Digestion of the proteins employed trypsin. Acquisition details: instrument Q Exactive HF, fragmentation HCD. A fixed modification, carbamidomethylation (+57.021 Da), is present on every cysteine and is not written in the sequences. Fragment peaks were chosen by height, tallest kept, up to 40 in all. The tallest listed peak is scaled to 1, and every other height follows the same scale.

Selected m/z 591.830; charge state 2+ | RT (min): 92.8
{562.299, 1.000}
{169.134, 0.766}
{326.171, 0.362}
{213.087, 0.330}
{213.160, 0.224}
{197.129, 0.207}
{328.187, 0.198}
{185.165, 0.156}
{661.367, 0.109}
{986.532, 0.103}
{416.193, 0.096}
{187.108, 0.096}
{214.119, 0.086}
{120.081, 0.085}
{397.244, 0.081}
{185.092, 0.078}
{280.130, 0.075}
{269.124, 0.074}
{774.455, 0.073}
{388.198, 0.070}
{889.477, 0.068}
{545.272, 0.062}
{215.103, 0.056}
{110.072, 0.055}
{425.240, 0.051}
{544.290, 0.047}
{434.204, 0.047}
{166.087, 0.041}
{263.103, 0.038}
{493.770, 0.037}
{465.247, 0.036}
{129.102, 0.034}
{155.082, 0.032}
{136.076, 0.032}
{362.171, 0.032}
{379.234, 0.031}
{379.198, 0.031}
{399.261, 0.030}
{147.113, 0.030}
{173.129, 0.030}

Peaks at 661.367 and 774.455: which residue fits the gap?
The gap comes to 113.088. The residue that fits is leucine or isoleucine (L/I), residue mass 113.084.

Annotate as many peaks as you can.
120.081 [F immonium] | 129.102 [y1-H2O] | 147.113 [y1] | 155.082 [int(PG)] | 169.134 [a2] | 185.092 [int(PD-CO)] | 185.165 [int(LV-CO)] | 197.129 [b2] | 213.087 [int(PD)] | 213.160 [int(LV)] | 269.124 [int(PGN)] | 326.171 [int(PDL)] | 328.187 [int(DLV)] | 416.193 [int(PGNF)] | 425.240 [int(VPDL)] | 465.247 [y4] | 493.770 [y9^2+] | 545.272 [y5-NH3] | 562.299 [y5] | 661.367 [y6] | 774.455 [y7] | 889.477 [b9] | 986.532 [y9]

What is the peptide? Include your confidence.
* PVPDLVPGNFK: 99%

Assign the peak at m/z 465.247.
m/z 465.247 is due to y4, that is, the last 4 residues (GNFK), charge 1+.

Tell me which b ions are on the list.
b2 and b9.

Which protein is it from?
Fibrinogen alpha chain (FGA, P02671), residues 228 to 238.